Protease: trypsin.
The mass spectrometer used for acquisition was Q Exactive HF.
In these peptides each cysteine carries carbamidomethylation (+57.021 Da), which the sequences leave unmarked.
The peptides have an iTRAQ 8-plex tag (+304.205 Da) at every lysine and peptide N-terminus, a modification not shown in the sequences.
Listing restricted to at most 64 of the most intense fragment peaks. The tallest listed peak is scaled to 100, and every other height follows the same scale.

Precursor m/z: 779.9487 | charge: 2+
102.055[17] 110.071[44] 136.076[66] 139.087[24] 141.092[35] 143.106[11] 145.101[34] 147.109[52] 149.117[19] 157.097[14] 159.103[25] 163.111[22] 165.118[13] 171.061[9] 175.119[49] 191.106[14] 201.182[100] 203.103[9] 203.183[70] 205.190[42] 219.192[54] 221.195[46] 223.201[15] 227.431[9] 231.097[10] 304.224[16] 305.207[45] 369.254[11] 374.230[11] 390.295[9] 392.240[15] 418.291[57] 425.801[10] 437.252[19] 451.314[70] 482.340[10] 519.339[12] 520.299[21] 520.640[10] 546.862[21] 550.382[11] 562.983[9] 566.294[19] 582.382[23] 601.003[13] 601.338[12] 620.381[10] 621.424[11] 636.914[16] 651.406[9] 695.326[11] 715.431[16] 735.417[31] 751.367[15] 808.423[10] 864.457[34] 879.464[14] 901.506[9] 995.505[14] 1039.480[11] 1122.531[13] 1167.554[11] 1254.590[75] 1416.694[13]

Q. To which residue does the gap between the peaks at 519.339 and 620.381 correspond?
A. The gap equals 101.042 and corresponds to threonine (T), which has a residue mass of 101.048.

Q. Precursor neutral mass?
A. 1557.883 Da, where the mass equals 2 times (m/z − 1.00728).

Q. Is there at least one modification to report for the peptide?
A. The answer is no.

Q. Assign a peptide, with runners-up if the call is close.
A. ITTDEMIK - 0.99

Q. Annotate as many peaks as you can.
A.
* 451.314 = y1
* 418.291 = b1
* 519.339 = b2
* 620.381 = b3
* 735.417 = b4
* 864.457 = b5
* 995.505 = b6
* 390.295 = a1
* 102.055 = E immonium
Another precursor seems to contribute: SQCALEEYVR (2+), giving y1 175.119, b2 520.299, y5 695.326, b4 751.367, y8 1039.480, b7 1122.531